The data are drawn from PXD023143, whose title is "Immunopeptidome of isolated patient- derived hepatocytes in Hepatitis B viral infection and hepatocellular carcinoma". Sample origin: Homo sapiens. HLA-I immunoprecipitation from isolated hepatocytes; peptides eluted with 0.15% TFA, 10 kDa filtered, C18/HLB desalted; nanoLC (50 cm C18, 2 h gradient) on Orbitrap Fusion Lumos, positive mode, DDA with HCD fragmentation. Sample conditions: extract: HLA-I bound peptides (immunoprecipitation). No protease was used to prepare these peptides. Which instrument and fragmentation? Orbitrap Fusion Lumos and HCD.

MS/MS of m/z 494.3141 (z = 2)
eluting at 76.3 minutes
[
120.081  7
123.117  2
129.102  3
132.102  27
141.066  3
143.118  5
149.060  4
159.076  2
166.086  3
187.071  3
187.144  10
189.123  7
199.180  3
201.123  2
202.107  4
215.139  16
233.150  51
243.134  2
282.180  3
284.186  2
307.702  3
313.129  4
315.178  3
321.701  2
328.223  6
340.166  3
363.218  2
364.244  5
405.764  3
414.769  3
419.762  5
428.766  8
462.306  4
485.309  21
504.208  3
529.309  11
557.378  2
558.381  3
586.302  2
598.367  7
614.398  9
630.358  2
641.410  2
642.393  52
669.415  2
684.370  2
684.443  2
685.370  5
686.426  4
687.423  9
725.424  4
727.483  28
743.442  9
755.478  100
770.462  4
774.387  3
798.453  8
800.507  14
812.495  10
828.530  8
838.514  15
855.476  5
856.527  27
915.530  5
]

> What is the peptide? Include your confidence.
- ASRLTLLTL (confidence 99%)

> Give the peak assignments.
132.102 is y1 | 141.066 is b2-H2O | 159.076 is b2 | 215.139 is y2-H2O | 233.150 is y2 | 315.178 is b3 | 321.701 is b6^2 | 328.223 is y3-H2O | 419.762 is b8-H2O^2 | 428.766 is b8^2 | 485.309 is parent-H2O^2 | 529.309 is b5 | 614.398 is a6 | 642.393 is b6 | 727.483 is a7 | 755.478 is b7 | 828.530 is a8 | 838.514 is b8-H2O | 856.527 is b8

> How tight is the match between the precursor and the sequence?
The m/z should be 494.3135 in theory, so the error is +1.2 ppm.